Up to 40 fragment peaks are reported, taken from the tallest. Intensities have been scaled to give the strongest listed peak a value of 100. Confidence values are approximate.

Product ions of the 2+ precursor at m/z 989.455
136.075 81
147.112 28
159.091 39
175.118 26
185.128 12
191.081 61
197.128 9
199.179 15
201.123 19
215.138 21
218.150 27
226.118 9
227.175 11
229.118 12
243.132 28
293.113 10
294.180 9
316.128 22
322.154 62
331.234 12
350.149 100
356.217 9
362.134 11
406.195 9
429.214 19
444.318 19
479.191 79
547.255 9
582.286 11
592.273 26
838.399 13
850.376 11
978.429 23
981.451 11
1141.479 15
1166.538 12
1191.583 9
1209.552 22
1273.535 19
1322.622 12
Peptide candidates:
1) YWELIYEDC(+57.02)M(+15.99)DLIAK	almost certain, 99%
Monoisotopic mass: 1976.8900 Da; Explained intensity: 73%
Ion assignments: 147.11 y1; 218.15 y2; 331.23 y3; 444.32 y4; 1273.54 y10; 350.15 b2; 479.19 b3; 592.27 b4; 201.12 y2-NH3; 1322.62 y11-CH4SO; 322.15 a2; 185.13 int. IA; 199.18 int. LI-CO; 215.14 int. EL-CO; 227.18 int. LI; 229.12 int. DL; 243.13 int. EL; 293.11 int. YE; 316.13 int. WE; 356.22 int. ELI; 406.20 int. IYE; 429.21 int. WEL; 136.08 imm. Y; 159.09 imm. W

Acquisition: The sample comes from Sus scrofa domesticus. Sample conditions: material: heart tissue (left ventricle); treatment: control (normobaric ventilation); extract: Triton X-100 insoluble pellet (myofilaments). Protease: trypsin. Mass spectrometer Q Exactive, fragmentation HCD.